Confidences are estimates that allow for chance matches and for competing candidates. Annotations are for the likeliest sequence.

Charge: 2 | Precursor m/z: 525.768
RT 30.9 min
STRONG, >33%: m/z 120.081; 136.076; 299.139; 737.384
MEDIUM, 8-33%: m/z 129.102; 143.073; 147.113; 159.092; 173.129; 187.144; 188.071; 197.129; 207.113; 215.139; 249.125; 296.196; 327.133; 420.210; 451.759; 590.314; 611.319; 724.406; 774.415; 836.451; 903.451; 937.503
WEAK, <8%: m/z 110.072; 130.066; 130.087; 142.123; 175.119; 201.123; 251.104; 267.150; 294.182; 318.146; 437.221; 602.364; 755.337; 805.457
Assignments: 147.113 is y1; 294.182 is y2; 611.319 is y5; 724.406 is y6; 327.133 is b2; 129.102 is y1-18; 130.087 is y1-17; 249.125 is y4-17^2; 299.139 is a2; 318.146 is PGY internal; 120.081 is imm. F; 136.076 is imm. Y
Candidates, best first:
1. YYLPGYFK, 98%
Modifications: none
Elemental formula: C55H71N9O12
Theoretical neutral mass: 1049.5222 Da
Share of listed intensity explained: 50%
Bond coverage: 4 of 7
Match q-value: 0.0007
Measured neutral mass: 1049.521 Da
Residues the ladder does not order: P4-Y6

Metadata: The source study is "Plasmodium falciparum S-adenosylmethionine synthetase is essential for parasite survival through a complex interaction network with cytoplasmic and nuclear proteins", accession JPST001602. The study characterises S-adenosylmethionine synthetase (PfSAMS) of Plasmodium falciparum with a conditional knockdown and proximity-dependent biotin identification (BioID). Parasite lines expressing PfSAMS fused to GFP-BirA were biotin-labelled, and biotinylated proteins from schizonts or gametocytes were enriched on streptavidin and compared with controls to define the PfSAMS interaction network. Peptides were generated by digestion with trypsin. The technique used to fragment the peptides was HCD.